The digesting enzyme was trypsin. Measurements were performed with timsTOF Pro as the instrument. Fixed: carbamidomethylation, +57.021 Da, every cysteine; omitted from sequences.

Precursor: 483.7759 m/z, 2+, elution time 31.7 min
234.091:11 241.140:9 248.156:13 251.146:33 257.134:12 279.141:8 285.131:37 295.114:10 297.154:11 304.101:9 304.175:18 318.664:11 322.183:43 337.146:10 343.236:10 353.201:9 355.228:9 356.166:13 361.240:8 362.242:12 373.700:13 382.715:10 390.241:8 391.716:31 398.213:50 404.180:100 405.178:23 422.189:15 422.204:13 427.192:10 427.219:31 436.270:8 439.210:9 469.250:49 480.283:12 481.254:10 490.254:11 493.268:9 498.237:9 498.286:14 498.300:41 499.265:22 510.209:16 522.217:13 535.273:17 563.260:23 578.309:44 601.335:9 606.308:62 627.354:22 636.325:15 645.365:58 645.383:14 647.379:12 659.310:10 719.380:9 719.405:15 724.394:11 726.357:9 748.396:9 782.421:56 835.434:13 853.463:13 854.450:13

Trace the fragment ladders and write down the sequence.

The precursor, m/z 483.7759 with charge state 2+, has neutral mass 965.537 Da.

Reading from the C-terminal end, the y series starts at water plus a proton (19.018):
y2 248.156: +229.138 = maybe K + T; order not shown
y3 361.240: +113.084 = L/I
y4 498.300: +137.060 = H
y5 645.365: +147.065 = F
y6 782.421: +137.056 = H
y7 853.463: +71.042 = A
From the last y ion to the intact peptide (MH+): 113.08 = L/I

b ions in order from the N-terminus, measured from a proton (1.007):
b(n) 322.183: +321.176 = a gap (residues unknown)
b(n) 469.250: +147.067 = F
b(n) 606.308: +137.058 = H
b(n) 719.380: +113.072 = L/I
Mass difference, last b ion to MH+ minus H2O: 229.15 = maybe K + T; order not shown

Together the steps give LAHFHL{229.138}, with each open stretch written as its mass. Leu and Ile weigh the same, so both are written L.

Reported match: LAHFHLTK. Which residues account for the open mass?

229.138 = TK (calculated 229.143)
Calculated mass 965.545 Da; observed 965.537 Da.

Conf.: almost certain
Peak assignments:
248.156	y2+
361.240	y3+
498.300	y4+
645.365	y5+
782.421	y6+
391.716	y6++
853.463	y7+
322.183	b3+
469.250	b4+
606.308	b5+
719.380	b6+
343.236	y3-H2O+
480.283	y4-H2O+
241.140	y4-NH3++
627.354	y5-H2O+
382.715	y6-H2O++
835.434	y7-H2O+
304.175	b3-H2O+
578.309	a5+
356.166	int. AHF
398.213	int. FHL
422.189	int. HFH
535.273	int. HFHL